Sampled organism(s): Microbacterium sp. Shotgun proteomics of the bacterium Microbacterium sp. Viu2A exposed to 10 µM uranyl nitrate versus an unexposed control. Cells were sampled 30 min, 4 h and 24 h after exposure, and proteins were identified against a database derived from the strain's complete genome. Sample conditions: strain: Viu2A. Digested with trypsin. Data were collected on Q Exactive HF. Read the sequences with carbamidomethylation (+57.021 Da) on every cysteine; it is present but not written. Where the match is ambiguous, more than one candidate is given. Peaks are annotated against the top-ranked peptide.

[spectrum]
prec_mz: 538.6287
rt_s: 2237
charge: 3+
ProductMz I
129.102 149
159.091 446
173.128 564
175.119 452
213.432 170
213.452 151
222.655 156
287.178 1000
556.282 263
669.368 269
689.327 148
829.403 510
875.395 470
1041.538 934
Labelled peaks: 175.119 y1 +R, 222.655 y3^2 +RI, 287.178 y4^2 +E, 556.282 b5, 669.368 b6 +L, 1041.538 b10, 829.403 y7-17
Rank 1: RAEQALVSADERIR
Confidence in the match: 0.90
Not ruled out: nothing close
Mods: none; Formula: C66H116N24O23; Mass error: -0.2 ppm; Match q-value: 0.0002; Source protein: Uncharacterized protein (NMQ05_11275, A0ACD4B225); Neutral mass: 1612.864 Da; Stretches of unproven order: R1-A5, V7-D10, R12-I13